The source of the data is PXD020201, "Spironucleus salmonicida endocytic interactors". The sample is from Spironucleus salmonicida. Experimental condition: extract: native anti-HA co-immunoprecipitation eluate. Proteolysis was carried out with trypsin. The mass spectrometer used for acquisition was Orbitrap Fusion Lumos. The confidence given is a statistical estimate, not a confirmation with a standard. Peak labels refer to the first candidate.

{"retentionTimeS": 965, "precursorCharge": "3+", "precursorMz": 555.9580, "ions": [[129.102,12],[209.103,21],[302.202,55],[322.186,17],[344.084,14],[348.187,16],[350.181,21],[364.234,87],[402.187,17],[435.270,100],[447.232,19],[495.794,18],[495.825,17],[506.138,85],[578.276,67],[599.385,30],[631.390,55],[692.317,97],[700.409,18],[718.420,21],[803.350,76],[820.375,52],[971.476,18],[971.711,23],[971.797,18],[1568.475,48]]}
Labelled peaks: y3+ = 348.187, y5+ = 578.276, y6+ = 692.317, y7+ = 820.375, b3+ = 364.234, b4+ = 435.270, b6+ = 631.390, b7+ = 718.420, y1-H2O+ = 129.102, y7-NH3+ = 803.350, b7-H2O+ = 700.409, int HA = 209.103, int IHA = 322.186
Suggested sequence: IIHAPVSQQNTENSK
Assignment confidence: 99%
Mods: none; Mass error: +2.4 ppm; Intensity explained: 63%; Bond coverage: 8 of 14; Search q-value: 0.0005; Taxon: Spironucleus salmonicida; Precursor neutral mass: 1664.852 Da; Order not shown by the fragments: I1-H3, P5-V6, T11-E12, N13-K15